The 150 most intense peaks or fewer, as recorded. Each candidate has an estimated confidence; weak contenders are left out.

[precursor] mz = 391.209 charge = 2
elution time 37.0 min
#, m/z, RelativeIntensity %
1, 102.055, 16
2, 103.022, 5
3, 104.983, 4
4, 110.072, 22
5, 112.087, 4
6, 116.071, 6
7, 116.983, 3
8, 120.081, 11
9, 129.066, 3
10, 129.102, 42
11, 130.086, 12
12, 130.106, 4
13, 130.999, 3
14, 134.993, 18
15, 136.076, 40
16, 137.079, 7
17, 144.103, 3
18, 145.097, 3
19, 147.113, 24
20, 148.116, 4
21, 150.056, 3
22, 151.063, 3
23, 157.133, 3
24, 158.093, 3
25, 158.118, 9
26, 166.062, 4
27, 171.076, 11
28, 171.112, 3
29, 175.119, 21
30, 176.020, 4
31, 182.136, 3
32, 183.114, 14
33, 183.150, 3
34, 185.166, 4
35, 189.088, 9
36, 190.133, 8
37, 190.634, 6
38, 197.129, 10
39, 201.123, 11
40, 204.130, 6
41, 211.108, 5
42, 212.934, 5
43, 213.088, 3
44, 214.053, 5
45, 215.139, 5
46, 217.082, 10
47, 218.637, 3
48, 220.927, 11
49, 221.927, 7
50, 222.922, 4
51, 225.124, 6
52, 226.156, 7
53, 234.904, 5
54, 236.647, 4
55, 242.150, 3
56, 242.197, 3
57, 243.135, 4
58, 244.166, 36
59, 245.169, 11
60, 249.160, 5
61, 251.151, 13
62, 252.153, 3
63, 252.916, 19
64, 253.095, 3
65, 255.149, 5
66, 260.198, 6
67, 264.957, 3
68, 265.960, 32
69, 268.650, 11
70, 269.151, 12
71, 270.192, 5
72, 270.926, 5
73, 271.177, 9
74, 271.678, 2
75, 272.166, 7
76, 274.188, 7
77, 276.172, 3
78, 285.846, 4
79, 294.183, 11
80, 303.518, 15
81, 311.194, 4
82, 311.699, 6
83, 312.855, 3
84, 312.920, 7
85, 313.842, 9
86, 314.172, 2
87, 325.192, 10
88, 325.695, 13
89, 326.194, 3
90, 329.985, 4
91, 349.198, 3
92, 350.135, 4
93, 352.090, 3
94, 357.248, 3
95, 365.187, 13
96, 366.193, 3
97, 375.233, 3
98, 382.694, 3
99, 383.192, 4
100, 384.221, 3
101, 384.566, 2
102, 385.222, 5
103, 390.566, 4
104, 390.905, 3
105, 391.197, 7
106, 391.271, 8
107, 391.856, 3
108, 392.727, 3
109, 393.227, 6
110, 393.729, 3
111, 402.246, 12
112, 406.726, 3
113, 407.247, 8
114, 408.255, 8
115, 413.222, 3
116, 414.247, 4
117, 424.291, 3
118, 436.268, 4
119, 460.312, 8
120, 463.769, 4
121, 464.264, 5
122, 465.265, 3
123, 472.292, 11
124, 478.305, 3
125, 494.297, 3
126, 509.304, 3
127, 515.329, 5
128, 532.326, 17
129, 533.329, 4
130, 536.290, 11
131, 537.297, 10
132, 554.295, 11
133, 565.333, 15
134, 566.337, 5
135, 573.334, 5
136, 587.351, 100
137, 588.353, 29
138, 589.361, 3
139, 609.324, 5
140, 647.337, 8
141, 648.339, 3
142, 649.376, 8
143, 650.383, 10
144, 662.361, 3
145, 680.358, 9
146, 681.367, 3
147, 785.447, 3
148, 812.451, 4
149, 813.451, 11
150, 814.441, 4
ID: TDSLAFK
Est. probability: 0.85
Other candidates: something unlisted (confidence 0.15)
Mods: none; Formula: C35H56N8O12; Theoretical neutral mass: 780.4018 Da; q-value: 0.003; Residues whose order the peaks leave open: L4-A5
Fragment assignments: y1-H2O (129.102), y1 (147.113), y5 (565.333), y1-NH3 (130.086), y2 (294.183), imm F (120.081), b2 (217.082), a2 (189.088), y6 (680.358), y5 isotope (566.337), y1-H2O isotope (130.106), y1 isotope (148.116), y4 (478.305), y2-H2O (276.172), y6 isotope (681.367), prec-NH3++ (382.694), y6-H2O (662.361)

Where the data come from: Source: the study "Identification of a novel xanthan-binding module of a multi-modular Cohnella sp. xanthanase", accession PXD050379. Sampled organism(s): Cohnella sp. Conditions of this sample: strain: 56 VKM B-36720; genome: JAZDQE000000000; material: culture supernatant (secretome); extract: in-gel tryptic digest. Protein digestion was performed with trypsin. Which instrument and fragmentation? Q Exactive HF and HCD.